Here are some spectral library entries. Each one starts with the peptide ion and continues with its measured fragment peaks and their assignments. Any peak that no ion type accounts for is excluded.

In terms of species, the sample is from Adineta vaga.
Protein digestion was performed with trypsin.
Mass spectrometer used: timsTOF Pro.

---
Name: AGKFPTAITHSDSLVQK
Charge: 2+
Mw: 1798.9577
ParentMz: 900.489
mz: [275.1706, 376.2361, 386.2173, 404.2289, 501.2818, 574.3578, 650.3499, 698.8697, 754.4025, 763.4040, 763.9085, 772.4076, 776.4141, 786.4478, 818.4299, 827.4453, 827.9340, 887.5001, 891.4884, 913.4762, 1014.5237, 1024.5665, 1396.7427]
height: [114, 144, 353, 999, 189, 311, 92, 411, 89, 189, 291, 180, 121, 218, 92, 107, 389, 127, 273, 131, 246, 160, 379]
label: ["y2", "a4", "b4-18", "b4", "b5", "y5", "y12(2+)", "y13(2+)", "b15-18(2+)", "b15(2+)", "b15(2+) isotope", "y14(2+)", "y7", "b8", "b16-18(2+)", "b16(2+)", "y15-17(2+)", "b9", "precursor-18(2+)", "y8", "y9", "b10", "y13"]
Estimated confidence: 99%

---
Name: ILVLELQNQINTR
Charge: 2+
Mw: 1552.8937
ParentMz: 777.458
mz: [227.1746, 276.1666, 326.2438, 356.2188, 390.2122, 411.3323, 428.2217, 437.2320, 439.3279, 455.2853, 484.2802, 485.2589, 493.7733, 503.2943, 540.3766, 568.3709, 614.3250, 631.3537, 655.3708, 664.3737, 664.8691, 681.4547, 728.3691, 745.3975, 809.5150, 856.4272, 873.4531, 969.5145, 986.5367, 1098.5483, 1115.5798, 1211.6418, 1228.6660, 1327.7316]
height: [93, 96, 364, 115, 235, 117, 48, 70, 168, 301, 116, 52, 89, 245, 76, 398, 45, 239, 73, 105, 123, 176, 113, 812, 68, 161, 999, 120, 717, 136, 794, 46, 306, 193]
label: ["b2", "y2", "b3", "internal-LEL", "y3", "a4", "y7-18(2+)", "y7(2+)", "b4", "internal-LVLE", "internal-LELQ", "y8-17(2+)", "y8(2+)", "y4", "a5", "b5", "y5-17", "y5", "y11-18(2+)", "y11(2+)", "y11(2+) isotope", "b6", "y6-17", "y6", "b7", "y7-17", "y7", "y8-17", "y8", "y9-17", "y9", "y10-17", "y10", "y11"]
Estimated confidence: 99%

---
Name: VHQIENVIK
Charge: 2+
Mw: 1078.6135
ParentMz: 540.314
mz: [209.1412, 237.1342, 266.1228, 365.1934, 456.2482, 478.2759, 490.7814, 508.2502, 531.3106, 602.3521, 607.3235, 693.3693, 704.3374, 715.4325, 721.3622, 792.4352, 803.4083, 820.4340, 825.4803, 826.4709, 843.4942, 980.5446]
height: [64, 256, 106, 239, 111, 161, 654, 116, 79, 240, 222, 135, 152, 460, 864, 98, 71, 514, 170, 410, 999, 98]
label: ["a2", "b2", "internal-HQ", "b3", "internal-IENV", "b4", "y8(2+)", "internal-HQIE", "precursor-18(2+)", "y5", "b5", "a6", "b6-17", "y6", "b6", "a7", "b7-17", "b7", "y7-18", "y7-17", "y7", "y8"]
Estimated confidence: 99%

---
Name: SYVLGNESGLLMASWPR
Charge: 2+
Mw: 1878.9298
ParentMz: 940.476
mz: [251.1038, 272.1712, 350.1708, 458.2536, 463.2551, 520.2804, 545.2828, 616.3239, 617.2906, 634.3107, 746.3351, 747.3558, 763.3661, 765.8879, 815.4245, 850.3999, 860.4368, 889.4072, 931.4764, 931.9431, 1030.5576, 1117.5853, 1246.6226, 1360.6716, 1417.6946, 1530.7584]
height: [282, 308, 999, 153, 252, 241, 388, 667, 151, 117, 148, 967, 230, 153, 364, 164, 646, 112, 356, 238, 301, 356, 154, 198, 258, 131]
label: ["b2", "y2", "b3", "y3", "b4", "b5", "y4", "y5", "b6-17", "b6", "b7-17", "y6", "b7", "y14(2+)", "y15(2+)", "b8", "y7", "b9-18", "precursor-18(2+)", "precursor-17(2+)", "y9", "y10", "y11", "y12", "y13", "y14"]
Estimated confidence: 99%